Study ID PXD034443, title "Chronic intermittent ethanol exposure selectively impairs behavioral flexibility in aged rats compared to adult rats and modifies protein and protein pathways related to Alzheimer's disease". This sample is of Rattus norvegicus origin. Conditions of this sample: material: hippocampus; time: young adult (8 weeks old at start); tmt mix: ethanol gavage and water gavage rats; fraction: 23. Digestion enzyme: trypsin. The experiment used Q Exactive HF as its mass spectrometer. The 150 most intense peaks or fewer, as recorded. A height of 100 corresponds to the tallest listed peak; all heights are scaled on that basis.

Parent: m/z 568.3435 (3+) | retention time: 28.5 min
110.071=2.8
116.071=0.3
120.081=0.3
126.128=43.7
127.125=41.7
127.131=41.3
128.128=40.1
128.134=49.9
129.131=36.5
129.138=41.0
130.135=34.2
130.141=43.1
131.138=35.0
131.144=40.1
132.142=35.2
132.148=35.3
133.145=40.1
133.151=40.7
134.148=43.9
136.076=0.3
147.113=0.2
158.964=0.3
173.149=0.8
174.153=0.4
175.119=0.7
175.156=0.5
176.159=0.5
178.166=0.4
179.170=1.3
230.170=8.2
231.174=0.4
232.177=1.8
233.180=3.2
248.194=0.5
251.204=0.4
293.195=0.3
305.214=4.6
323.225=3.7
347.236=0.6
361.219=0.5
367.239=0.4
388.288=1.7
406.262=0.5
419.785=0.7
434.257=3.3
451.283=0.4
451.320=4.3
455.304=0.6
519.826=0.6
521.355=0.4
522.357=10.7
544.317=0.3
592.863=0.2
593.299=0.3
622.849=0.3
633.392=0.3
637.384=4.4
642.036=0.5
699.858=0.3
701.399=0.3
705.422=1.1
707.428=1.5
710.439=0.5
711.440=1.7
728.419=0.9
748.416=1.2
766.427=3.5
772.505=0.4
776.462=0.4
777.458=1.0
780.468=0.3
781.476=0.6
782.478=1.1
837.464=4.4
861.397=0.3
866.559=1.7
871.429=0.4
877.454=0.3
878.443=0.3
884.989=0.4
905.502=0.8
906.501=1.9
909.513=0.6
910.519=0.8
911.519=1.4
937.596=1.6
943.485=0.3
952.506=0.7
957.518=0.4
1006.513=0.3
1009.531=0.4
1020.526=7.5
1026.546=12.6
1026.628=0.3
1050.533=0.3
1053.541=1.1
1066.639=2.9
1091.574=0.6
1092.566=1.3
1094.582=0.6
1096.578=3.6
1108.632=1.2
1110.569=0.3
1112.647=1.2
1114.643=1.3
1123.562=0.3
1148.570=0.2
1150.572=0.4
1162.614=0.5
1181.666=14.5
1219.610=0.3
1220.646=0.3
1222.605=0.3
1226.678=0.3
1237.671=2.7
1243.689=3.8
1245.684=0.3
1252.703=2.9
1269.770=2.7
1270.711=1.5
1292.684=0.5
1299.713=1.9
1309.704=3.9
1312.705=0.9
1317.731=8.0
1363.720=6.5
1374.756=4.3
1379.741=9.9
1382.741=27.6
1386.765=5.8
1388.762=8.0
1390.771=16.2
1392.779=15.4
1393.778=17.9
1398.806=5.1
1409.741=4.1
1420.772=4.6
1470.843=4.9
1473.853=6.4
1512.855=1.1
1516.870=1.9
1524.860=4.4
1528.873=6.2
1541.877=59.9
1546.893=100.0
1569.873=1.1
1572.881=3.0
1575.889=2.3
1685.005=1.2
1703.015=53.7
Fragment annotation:
reporter ion: 126.13
reporter ion: 127.13
reporter ion: 127.13
reporter ion: 128.13
reporter ion: 128.13
reporter ion: 129.13
reporter ion: 129.14
reporter ion: 130.14
reporter ion: 130.14
reporter ion: 131.14
reporter ion: 131.14
reporter ion: 132.14
reporter ion: 132.15
reporter ion: 133.15
reporter ion: 133.15
reporter ion: 134.15
intact tag: 305.21
a1: 406.26
b1: 434.26
y1: 451.32
y2: 522.36
y3: 637.38
y4-H2O: 748.42
y4: 766.43
y5: 837.46
b2: 866.56
b3: 937.60
b4: 1066.64
b5: 1181.67
b6: 1252.70
y6: 1269.77
parent: 1703.02
Sequence: [+304.2071]-EK[+304.2071]AEDAK[+304.2071], 90%
PTMs: a TMTpro tag on the N-terminus, a TMTpro tag on K2 and a TMTpro tag on K7
Chemical formula: C56[13C]21H130N12[15N]6O23
Intensity explained: 64%
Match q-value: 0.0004
Protein match: Neurofilament heavy polypeptide (Nefh, P16884)
Taxon: Rattus norvegicus
Observed mass: 1702.009 Da